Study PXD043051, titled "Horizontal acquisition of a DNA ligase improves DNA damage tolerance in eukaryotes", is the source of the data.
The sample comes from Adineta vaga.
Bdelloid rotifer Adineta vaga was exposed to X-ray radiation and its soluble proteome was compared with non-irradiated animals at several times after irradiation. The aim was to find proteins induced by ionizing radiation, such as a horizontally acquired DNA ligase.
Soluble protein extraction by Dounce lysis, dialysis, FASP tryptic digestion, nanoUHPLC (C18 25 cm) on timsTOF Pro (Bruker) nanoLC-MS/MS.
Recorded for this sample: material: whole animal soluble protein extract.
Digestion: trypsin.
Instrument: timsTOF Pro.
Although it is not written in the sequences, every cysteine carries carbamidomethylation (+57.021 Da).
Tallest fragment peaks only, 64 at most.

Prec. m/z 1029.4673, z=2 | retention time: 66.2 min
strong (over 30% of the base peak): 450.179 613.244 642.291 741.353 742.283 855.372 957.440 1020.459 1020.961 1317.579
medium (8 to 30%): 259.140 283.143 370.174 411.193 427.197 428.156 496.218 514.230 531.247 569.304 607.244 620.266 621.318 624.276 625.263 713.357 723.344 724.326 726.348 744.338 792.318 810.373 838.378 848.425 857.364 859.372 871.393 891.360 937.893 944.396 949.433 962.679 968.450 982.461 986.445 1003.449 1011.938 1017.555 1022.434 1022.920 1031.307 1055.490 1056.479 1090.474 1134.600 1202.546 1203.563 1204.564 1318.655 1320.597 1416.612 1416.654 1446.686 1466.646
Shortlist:
1. SGPQGSQVDFSIIEYCDR, 99%
Modified residues: only the fixed ones
Precursor error: +2.0 ppm
Share of listed intensity explained: 72%
Bond coverage: 13 of 17
Precursor neutral mass: 2056.920 Da
Interpreted peaks:
* 283.143 = int. GPQ
* 370.174 = b4
* 427.197 = b5
* 450.179 = y3
* 496.218 = b6-H2O
* 514.230 = b6
* 613.244 = y4
* 624.276 = b7-H2O
* 625.263 = b7-NH3
* 642.291 = b7
* 713.357 = a8
* 723.344 = b8-H2O
* 724.326 = b8-NH3
* 741.353 = b8
* 742.283 = y5
* 838.378 = b9-H2O
* 855.372 = y6
* 957.440 = y16(2+)
* 968.450 = y7
* 1003.449 = b10
* 1020.459 = precursor-H2O(2+)
* 1020.961 = precursor-NH3(2+)
* 1055.490 = y8
* 1090.474 = b11
* 1202.546 = y9
* 1203.563 = b12
* 1204.564 = b12 iso1
* 1317.579 = y10
* 1416.654 = y11